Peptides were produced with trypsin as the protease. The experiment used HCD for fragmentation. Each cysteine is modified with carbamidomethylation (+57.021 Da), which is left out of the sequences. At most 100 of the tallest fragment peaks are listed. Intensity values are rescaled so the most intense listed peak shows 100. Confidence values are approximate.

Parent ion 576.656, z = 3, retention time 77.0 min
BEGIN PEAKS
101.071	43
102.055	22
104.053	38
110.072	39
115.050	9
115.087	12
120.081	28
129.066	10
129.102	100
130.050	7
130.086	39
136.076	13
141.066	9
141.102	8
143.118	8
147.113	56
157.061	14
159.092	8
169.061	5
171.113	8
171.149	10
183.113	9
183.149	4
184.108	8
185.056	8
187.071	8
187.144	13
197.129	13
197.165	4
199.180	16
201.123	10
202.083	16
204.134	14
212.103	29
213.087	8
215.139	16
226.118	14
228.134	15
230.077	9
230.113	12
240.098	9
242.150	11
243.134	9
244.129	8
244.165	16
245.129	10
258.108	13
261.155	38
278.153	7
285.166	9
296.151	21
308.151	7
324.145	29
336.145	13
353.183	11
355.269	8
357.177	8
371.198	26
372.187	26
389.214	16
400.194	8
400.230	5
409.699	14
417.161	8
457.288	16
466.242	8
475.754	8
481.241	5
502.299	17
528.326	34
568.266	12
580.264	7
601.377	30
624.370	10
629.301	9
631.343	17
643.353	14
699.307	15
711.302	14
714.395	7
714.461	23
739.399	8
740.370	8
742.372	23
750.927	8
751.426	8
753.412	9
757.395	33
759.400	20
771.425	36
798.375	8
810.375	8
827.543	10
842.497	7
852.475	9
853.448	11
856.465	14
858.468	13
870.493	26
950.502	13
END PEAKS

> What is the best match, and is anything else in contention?
KIIEGTEVVQEIQNK
Estimated confidence: 99%
Alternative assignments: none found

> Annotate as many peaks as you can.
129.102: y1-H2O; 147.113: y1; 101.071: Q immonium; 130.086: y1-NH3; 261.155: y2; 771.425: b7; 371.198: y6-H2O^2; 372.187: y3-NH3; 870.493: b8; 742.372: y6-NH3; 102.055: E immonium; 759.400: y6; 502.299: y4; 631.343: y5; 389.214: y3; 858.468: y7; 624.370: b6-H2O; 852.475: b8-H2O; 753.412: b7-H2O; 357.177: int(VQE); 355.269: b3; 417.161: int(EGTE); 244.129: y2-NH3; 842.497: a8

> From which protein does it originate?
Phosphoinositide 3-kinase regulatory subunit 4 (Pik3r4, Q8VD65), residues 1293 to 1307.

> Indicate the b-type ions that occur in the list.
b3, b7 and b8.